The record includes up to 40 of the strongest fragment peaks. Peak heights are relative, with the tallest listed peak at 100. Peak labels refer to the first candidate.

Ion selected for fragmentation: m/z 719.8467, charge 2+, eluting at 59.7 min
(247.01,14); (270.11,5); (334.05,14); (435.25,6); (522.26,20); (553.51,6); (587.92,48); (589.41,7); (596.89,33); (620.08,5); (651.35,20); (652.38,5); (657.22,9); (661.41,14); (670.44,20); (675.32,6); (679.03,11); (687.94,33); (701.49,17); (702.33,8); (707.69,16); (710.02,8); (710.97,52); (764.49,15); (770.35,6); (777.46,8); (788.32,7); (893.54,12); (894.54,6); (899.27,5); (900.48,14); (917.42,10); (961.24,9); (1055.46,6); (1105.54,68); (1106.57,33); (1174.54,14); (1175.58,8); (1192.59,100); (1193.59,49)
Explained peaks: [(435.25, "y3 +FLR"), (522.26, "y4 +S"), (651.35, "y5 +E"), (764.49, "y6 +L"), (893.54, "y7 +E"), (1105.54, "y9 +PD"), (553.51, "y9++"), (1192.59, "y10 +S"), (596.89, "y10++"), (670.44, "y11++ +M[+15.9949]"), (247.01, "b2 +VM[+15.9949]"), (334.05, "b3 +S"), (675.32, "b6 +PDE"), (788.32, "b7 +L"), (917.42, "b8 +E"), (270.11, "y2-H2O"), (1174.54, "y10-H2O"), (587.92, "y10-H2O++"), (661.41, "y11-H2O++"), (657.22, "b6-H2O"), (770.35, "b7-H2O"), (899.27, "b8-H2O"), (710.97, "precursor-H2O++"), (652.38, "y5 isotope"), (894.54, "y7 isotope"), (1106.57, "y9 isotope"), (1193.59, "y10 isotope")]
Suggested sequence: VM[+15.9949]SPDELESFLR (near certain)
Precursor mass error: -1.5 ppm; Backbone bonds with an ion: 8 of 11; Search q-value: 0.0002; Precursor neutral mass: 1437.679 Da

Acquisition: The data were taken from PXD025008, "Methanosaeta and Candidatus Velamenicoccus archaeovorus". Conditions of this sample: run type: fraction series; organism: Methanosaeta and Candidatus Velamenicoccus archaeovorus (enrichment culture); material: cells; medium: methanogenic medium with limonene as carbon source; extract: 10 000 S pellet (10kS cells); fraction: gel slice 01. Cleaved with trypsin. Which instrument and fragmentation? LTQ Orbitrap Velos and CID. Fragment masses are of low resolution, good to about 0.5 m/z.